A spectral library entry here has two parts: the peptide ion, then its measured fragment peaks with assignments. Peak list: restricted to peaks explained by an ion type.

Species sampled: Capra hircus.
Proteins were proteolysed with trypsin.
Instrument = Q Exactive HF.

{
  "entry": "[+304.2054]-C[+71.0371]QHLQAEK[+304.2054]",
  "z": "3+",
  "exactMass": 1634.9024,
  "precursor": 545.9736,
  "peak_list": [[110.071,1.00,"Imm-H"],[607.314,0.41,"b2+"],[372.690,0.30,"b3++"],[479.256,0.27,"b1+"],[744.372,0.14,"b3+"],[651.395,0.10,"y3+"],[716.375,0.10,"a3+"],[579.320,0.09,"a2+"],[101.071,0.08,"Imm-Q"],[429.232,0.07,"b4++"],[493.263,0.06,"b5++"],[762.429,0.06,"y4-NH3+"],[580.363,0.05,"y2+"],[779.455,0.04,"y4+"],[223.156,0.04,"internal-HL-CO"],[857.467,0.04,"b4+"],[251.150,0.03,"internal-HL"],[364.181,0.03,"b3-NH3++"],[562.342,0.03,"y2-H2O+"],[102.056,0.02,"Imm-E"],[363.686,0.02,"b3-H2O++"],[379.209,0.02,"internal-QHL"],[892.534,0.02,"y5+"]]
}
ID confidence: 90%

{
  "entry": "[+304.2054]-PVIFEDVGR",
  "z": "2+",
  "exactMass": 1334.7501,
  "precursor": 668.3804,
  "peak_list": [[331.210,1.00,"y3+"],[835.431,0.45,"y7+"],[175.120,0.42,"y1+"],[722.346,0.33,"y6+"],[446.234,0.24,"y4+"],[557.266,0.17,"y5-H2O+"],[392.144,0.16,"internal-FED"],[158.093,0.15,"y1-NH3+"],[305.211,0.14,"cleaved tag"],[934.494,0.13,"y8+"],[575.281,0.12,"y5+"],[112.087,0.11,"Imm-R-NH3"],[215.114,0.09,"y2-NH3+"],[232.141,0.09,"y2+"],[501.330,0.08,"b2+"],[817.431,0.07,"y7-H2O+"],[102.054,0.07,"Imm-E"],[279.135,0.06,"y5-H2O++"],[704.339,0.06,"y6-H2O+"],[473.338,0.06,"a2+"],[614.427,0.05,"b3+"]]
}
ID confidence: 99%

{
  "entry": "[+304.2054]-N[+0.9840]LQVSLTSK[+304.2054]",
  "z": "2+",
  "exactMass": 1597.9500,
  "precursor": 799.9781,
  "peak_list": [[420.235,1.00,"b1+"],[661.378,0.28,"b3+"],[451.314,0.21,"y1+"],[533.316,0.20,"b2+"],[839.503,0.14,"y5+"],[538.347,0.14,"y2+"],[760.438,0.14,"b4+"],[305.208,0.14,"cleaved tag"],[639.393,0.12,"y3+"],[1179.718,0.09,"y8+"],[847.477,0.09,"b5+"],[938.582,0.07,"y6+"],[752.485,0.07,"y4+"],[829.467,0.07,"b5-H2O+"],[633.377,0.06,"a3+"],[101.071,0.05,"Imm-Q"],[242.150,0.05,"internal-LQ"],[732.449,0.03,"a4+"]]
}
ID confidence: 99%

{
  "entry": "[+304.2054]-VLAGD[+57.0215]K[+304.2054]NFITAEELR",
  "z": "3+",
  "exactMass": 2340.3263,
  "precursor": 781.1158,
  "peak_list": [[1019.066,1.00,"b13-NH3++"],[175.119,0.62,"y1+"],[288.203,0.58,"y2+"],[817.471,0.47,"b5+"],[969.532,0.39,"y14++"],[404.277,0.37,"b1+"],[912.990,0.19,"y13++"],[718.367,0.18,"y6+"],[755.942,0.16,"b8++"],[682.406,0.15,"b7++"],[1092.578,0.13,"y9+"],[417.245,0.13,"y3+"],[831.456,0.12,"y7+"],[877.469,0.12,"y12++"],[271.177,0.12,"y2-NH3+"],[978.523,0.11,"y8+"],[376.283,0.10,"a1+"],[645.420,0.09,"b4+"],[517.360,0.09,"b2+"],[158.093,0.08,"y1-NH3+"],[617.322,0.07,"y5+"]]
}
ID confidence: 90%

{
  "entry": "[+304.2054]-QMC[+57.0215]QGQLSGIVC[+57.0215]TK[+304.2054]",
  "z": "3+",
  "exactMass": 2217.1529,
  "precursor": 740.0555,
  "peak_list": [[433.267,1.00,"b1+"],[1037.480,0.69,"b6+"],[712.390,0.50,"y3+"],[852.397,0.34,"b4+"],[451.315,0.33,"y1+"],[552.360,0.30,"y2+"],[724.341,0.30,"b3+"],[564.313,0.29,"b2+"],[909.422,0.27,"b5+"],[811.463,0.26,"y4+"],[133.043,0.23,"Imm-C(cam)"],[101.071,0.19,"Imm-Q"],[1294.624,0.15,"b9+"],[696.346,0.14,"a3+"],[186.088,0.12,"internal-QG"],[1009.481,0.11,"a6+"],[201.124,0.09,"internal-LS"]]
}
ID confidence: 99%

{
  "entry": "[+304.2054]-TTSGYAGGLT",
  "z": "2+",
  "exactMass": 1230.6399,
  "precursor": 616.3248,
  "peak_list": [[136.076,1.00,"Imm-Y"],[651.356,0.99,"b4+"],[814.420,0.73,"b5+"],[786.424,0.53,"a5+"],[999.492,0.44,"b8+"],[942.471,0.30,"b7+"],[633.347,0.25,"b4-H2O+"],[406.252,0.24,"b1+"],[215.140,0.24,"y2-H2O+"],[143.118,0.21,"internal-GL-CO"],[272.161,0.20,"y3-H2O+"],[885.462,0.16,"b6+"],[594.336,0.16,"b3+"],[507.304,0.15,"b2+"],[233.151,0.14,"y2+"],[971.505,0.14,"a8+"],[576.328,0.12,"b3-H2O+"],[228.134,0.10,"internal-GGL"],[102.055,0.10,"y1-H2O+"],[489.291,0.09,"b2-H2O+"],[186.088,0.08,"internal-AGG"],[129.066,0.08,"internal-AG"],[171.112,0.06,"internal-GL"],[329.180,0.06,"y4-H2O+"]]
}
ID confidence: 99%